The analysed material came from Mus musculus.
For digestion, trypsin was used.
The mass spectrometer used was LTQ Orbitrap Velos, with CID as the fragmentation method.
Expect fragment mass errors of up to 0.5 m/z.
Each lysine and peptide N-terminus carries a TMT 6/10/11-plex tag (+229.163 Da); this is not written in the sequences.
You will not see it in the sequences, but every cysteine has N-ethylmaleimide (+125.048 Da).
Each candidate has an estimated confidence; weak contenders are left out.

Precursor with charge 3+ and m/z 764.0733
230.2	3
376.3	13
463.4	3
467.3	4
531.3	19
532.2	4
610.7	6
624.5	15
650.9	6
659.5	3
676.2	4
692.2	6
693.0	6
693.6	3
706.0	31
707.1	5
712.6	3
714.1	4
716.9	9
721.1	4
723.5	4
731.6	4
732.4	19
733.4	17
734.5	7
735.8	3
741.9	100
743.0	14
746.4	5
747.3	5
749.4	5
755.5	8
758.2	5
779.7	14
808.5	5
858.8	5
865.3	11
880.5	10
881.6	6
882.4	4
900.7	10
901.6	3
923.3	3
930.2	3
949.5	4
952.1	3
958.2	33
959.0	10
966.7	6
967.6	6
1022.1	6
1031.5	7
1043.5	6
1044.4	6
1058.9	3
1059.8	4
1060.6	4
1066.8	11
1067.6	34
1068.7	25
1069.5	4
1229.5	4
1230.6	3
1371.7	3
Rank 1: ESEKEWYFGNADK
Est. probability: 99%
Mods: only the fixed ones; Elemental formula: C96[13C]12H159N20[15N]3O31; Share of listed intensity explained: 29%; Bonds covered: 8 of 12; Organism: Mus musculus; Measured neutral mass: 2289.198 Da
Assignments: y1 (376.3) | b5++ (531.3) | b6++ (624.5) | b7++ (706.0) | b8++ (779.7) | b10++ (865.3) | y6 (880.5) | y6 isotope (881.6) | b11++ (900.7) | b12++ (958.2) | y12++ (966.7) | y8 (1229.5) | y8 isotope (1230.6)